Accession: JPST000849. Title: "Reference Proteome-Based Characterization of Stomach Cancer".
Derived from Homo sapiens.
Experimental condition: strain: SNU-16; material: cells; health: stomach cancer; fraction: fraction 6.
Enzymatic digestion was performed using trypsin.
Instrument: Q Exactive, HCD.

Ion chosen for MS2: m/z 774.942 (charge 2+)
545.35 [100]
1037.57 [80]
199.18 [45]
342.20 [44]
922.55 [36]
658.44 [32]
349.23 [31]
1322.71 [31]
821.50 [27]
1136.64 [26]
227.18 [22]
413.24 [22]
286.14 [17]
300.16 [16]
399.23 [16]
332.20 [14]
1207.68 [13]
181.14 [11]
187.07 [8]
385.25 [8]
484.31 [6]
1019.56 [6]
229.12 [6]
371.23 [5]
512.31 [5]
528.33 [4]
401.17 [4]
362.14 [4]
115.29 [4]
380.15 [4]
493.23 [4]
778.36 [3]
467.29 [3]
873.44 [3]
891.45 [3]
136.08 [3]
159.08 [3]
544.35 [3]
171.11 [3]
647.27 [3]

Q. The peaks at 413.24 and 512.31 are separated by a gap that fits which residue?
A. Gap 99.07: valine (V), residue mass 99.07.

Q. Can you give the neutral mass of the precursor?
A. Result 1547.869 Da; calc: (m/z − 1.00728) × 2.

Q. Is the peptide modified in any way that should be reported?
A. Yes. What should be reported: a heavy SILAC label on R14.

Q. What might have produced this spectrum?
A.
1. LLDAVDTYIPVPAR(+6.02) | high

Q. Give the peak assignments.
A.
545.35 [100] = y5
1037.57 [80] = y9
199.18 [45] = a2
342.20 [44] = b3
922.55 [36] = y8
658.44 [32] = y6
349.23 [31] = y3
1322.71 [31] = y12
821.50 [27] = y7
1136.64 [26] = y10
227.18 [22] = b2
413.24 [22] = b4
286.14 [17] = internal DAV
300.16 [16] = internal LDA
399.23 [16] = internal LDAV
332.20 [14] = y3-NH3
1207.68 [13] = y11
181.14 [11] = y1
187.07 [8] = internal DA
385.25 [8] = a4
484.31 [6] = a5
1019.56 [6] = y9-H2O
229.12 [6] = internal LD
371.23 [5] = none
512.31 [5] = b5
528.33 [4] = y5-NH3
401.17 [4] = internal DAVD
362.14 [4] = internal DTY-H2O
115.29 [4] = none
380.15 [4] = internal DTY
493.23 [4] = internal DTYI
778.36 [3] = none
467.29 [3] = none
873.44 [3] = b8-H2O
891.45 [3] = b8
136.08 [3] = immonium Y
159.08 [3] = internal DA-CO
544.35 [3] = none
171.11 [3] = internal AV
647.27 [3] = none

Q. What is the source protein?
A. Elongation factor Tu, mitochondrial (TUFM, P49411), residues 242 to 255.

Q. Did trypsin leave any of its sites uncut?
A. The peptide contains none.

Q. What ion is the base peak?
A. Identity of m/z 545.35: y5 - the last 5 residues (PVPAR), charge 1+.

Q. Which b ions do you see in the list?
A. b2, b3, b4, b5 and b8.